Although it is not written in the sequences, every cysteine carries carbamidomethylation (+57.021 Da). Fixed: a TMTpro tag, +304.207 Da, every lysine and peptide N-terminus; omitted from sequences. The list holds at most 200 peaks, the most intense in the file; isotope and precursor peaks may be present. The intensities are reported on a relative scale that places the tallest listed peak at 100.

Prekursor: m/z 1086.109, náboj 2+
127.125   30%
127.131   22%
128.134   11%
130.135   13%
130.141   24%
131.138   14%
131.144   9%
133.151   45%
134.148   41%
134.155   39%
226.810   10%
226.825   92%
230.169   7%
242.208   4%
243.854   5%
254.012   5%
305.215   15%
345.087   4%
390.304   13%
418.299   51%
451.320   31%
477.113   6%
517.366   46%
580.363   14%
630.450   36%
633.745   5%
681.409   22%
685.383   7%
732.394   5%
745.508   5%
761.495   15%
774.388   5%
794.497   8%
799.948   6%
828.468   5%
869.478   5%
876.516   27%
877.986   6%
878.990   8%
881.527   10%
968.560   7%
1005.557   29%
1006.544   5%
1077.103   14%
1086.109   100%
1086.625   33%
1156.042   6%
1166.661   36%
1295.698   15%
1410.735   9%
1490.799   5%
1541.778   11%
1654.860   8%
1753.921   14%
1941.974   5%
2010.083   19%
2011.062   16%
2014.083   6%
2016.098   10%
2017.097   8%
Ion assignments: 451.32 y1, 580.36 y2, 681.41 y3, 794.50 y4, 881.53 y5, 968.56 y6, 1166.66 y8, 1295.70 y9, 1410.74 y10, 1541.78 y11, 1654.86 y12, 1753.92 y13, 418.30 b1, 517.37 b2, 630.45 b3, 761.50 b4, 876.52 b5, 1005.56 b6, 1490.80 b11, 390.30 a1, 1077.10 precursor-H2O++, 1086.11 precursor++, 305.22 intact tag, 127.13 reporter, 127.13 reporter, 128.13 reporter, 130.14 reporter, 130.14 reporter, 131.14 reporter, 131.14 reporter, 133.15 reporter, 134.15 reporter, 134.16 reporter
First choice: IVIMDEPTSSLTEK - 0.99
Modified residues: only the fixed ones; Chemical formula: C83[13C]14H165N17[15N]4O31S; Bond coverage: 12 of 13

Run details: Enzymatic digestion was performed using trypsin. Instrument = Orbitrap Fusion Lumos.